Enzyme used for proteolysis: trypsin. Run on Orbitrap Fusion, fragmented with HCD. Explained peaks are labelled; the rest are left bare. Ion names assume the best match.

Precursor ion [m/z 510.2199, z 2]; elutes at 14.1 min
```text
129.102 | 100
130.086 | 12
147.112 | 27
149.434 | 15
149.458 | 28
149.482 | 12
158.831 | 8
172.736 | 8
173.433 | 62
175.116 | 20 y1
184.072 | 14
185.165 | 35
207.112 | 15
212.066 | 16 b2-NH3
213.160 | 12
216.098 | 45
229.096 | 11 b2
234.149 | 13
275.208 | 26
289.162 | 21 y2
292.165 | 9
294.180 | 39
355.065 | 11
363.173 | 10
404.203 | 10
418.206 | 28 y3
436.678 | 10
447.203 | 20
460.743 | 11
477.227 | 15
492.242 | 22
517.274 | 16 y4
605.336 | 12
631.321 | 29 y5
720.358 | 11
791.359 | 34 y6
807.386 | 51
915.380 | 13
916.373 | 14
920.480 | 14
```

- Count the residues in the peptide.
  Residue count: 8.

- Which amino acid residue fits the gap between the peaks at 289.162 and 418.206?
  The difference is 129.044, which corresponds to glutamate (E), residue mass 129.043.

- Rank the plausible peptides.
  NNC[Carbamidomethyl]NVENR
Confidence: 99%

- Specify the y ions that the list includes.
  y1, y2, y3, y4, y5 and y6.

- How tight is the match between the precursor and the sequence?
  +0.2 ppm, based on a calculated m/z of 510.2198.

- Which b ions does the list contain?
  b2.

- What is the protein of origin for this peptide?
  Hydrolase, alpha/beta domain protein (HMPREF0397_0973, D5RCN8), residues 153 to 160.